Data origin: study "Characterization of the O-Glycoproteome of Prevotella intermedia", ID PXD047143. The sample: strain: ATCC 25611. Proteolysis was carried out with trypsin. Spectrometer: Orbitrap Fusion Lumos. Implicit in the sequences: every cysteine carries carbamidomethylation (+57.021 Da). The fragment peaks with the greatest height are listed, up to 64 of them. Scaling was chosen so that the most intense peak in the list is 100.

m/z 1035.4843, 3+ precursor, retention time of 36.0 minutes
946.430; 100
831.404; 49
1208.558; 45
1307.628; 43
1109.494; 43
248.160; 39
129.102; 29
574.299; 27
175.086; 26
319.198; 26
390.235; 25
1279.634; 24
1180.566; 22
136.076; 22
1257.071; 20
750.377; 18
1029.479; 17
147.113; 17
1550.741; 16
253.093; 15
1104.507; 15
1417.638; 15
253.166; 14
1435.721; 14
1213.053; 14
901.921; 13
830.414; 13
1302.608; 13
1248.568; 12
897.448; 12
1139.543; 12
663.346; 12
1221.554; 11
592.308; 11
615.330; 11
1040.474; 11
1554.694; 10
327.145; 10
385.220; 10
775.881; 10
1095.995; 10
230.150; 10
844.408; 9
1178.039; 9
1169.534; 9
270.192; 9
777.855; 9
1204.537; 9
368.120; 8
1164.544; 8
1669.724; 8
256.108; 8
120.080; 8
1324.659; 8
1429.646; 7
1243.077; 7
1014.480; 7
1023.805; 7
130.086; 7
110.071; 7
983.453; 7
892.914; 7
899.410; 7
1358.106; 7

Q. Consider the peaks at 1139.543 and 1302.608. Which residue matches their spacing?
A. The gap comes to 163.065. The residue that fits is tyrosine (Y), residue mass 163.063.

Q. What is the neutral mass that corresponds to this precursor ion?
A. Using (m/z − 1.00728) × 3, the mass is 3103.431 Da.

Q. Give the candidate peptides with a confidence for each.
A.
- IRDVMTDDYVVKDHDYNQFSAW(ox)AATK	90%

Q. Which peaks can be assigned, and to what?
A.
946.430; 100 b8
831.404; 49 b7
1208.558; 45 b10
1307.628; 43 b11
1109.494; 43 b9
248.160; 39 y2
129.102; 29 y1-H2O
574.299; 27 y5-H2O
175.086; 26 unknown
319.198; 26 y3
390.235; 25 y4
1279.634; 24 a11
1180.566; 22 a10
136.076; 22 imm Y
1257.071; 20 b21++
750.377; 18 y7
1029.479; 17 prec-H2O+++
147.113; 17 y1
1550.741; 16 b13
253.093; 15 DH internal
1104.507; 15 b18++
1417.638; 15 y12
253.166; 14 b2-NH3
1435.721; 14 b12
1213.053; 14 unknown
901.921; 13 b15++
830.414; 13 unknown
1302.608; 13 y11
1248.568; 12 b21-NH3++
897.448; 12 y8
1139.543; 12 y10
663.346; 12 y6
1221.554; 11 b20++
592.308; 11 y5
615.330; 11 b5
1040.474; 11 b17++
1554.694; 10 y13
327.145; 10 unknown
385.220; 10 b3
775.881; 10 b13++
1095.995; 10 b18-NH3++
230.150; 10 y2-H2O
844.408; 9 b14++
1178.039; 9 b19++
1169.534; 9 b19-NH3++
270.192; 9 b2
777.855; 9 y13++
1204.537; 9 unknown
368.120; 8 DHD internal
1164.544; 8 unknown
1669.724; 8 y14
256.108; 8 unknown
120.080; 8 imm F
1324.659; 8 unknown
1429.646; 7 unknown
1243.077; 7 unknown
1014.480; 7 unknown
1023.805; 7 unknown
130.086; 7 y1-NH3
110.071; 7 imm H
983.453; 7 b16++
892.914; 7 b15-H2O++
899.410; 7 y15++
1358.106; 7 b22++